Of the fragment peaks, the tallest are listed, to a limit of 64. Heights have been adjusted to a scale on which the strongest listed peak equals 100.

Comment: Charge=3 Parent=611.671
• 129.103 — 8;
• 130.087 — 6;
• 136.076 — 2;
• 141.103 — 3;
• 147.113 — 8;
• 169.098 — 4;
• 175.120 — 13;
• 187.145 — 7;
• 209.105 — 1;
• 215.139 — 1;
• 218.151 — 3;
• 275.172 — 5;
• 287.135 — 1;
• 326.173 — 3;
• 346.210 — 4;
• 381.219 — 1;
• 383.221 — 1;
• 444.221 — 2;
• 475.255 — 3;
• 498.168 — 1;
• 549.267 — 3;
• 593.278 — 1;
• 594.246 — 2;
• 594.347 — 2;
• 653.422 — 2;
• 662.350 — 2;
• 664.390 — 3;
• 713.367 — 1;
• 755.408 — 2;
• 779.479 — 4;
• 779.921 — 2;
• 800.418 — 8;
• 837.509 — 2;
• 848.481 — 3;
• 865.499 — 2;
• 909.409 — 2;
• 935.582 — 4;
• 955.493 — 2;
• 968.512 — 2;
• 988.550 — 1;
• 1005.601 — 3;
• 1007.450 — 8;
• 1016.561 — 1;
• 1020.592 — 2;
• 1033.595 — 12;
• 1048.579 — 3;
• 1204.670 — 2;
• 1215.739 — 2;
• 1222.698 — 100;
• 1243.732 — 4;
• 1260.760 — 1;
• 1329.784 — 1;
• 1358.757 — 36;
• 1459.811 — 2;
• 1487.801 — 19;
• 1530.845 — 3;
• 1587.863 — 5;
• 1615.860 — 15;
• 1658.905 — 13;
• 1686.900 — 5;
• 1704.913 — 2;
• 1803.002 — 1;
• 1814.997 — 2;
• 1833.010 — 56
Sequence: SRRPLAPSPAPLDEAGAK
Est. probability: 90%
Molecular formula: C79H133N25O25
Monoisotopic mass: 1831.9904 Da
Explained intensity: 55%
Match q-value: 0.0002
From protein: Phosphoenolpyruvate carboxylase (ppc, A0ABY3Z4W4)
Organism: Streptomyces rimosus
Stretches of unproven order: S1-S8, P9-A10, P11-L12
Interpreted peaks: 129.103 = y1-H2O+; 130.087 = y1-NH3+; 147.113 = y1+; 218.151 = y2+; 275.172 = y3+; 326.173 = int PLD; 346.210 = y4+; 475.255 = y5+; 664.390 = b6-NH3+; 779.921 = b15++; 800.418 = y8+; 837.509 = a8+; 848.481 = b8-NH3+; 865.499 = b8+; 968.512 = y10+; 1005.601 = a10+; 1016.561 = b10-NH3+; 1033.595 = b10+; 1215.739 = a12+; 1243.732 = b12+; 1358.757 = b13+; 1459.811 = a14+; 1487.801 = b14+; 1587.863 = a16+; 1615.860 = b16+; 1658.905 = a17+; 1686.900 = b17+; 1833.010 = precursor+

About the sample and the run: The sample analysed here came from Streptomyces rimosus subsp. rimosus. Sample conditions: material: cells. Protease for the digest: trypsin. Note that the instrument was Q Exactive HF. Processing: isotope clusters collapsed and converted to charge 1; other peaks left as measured.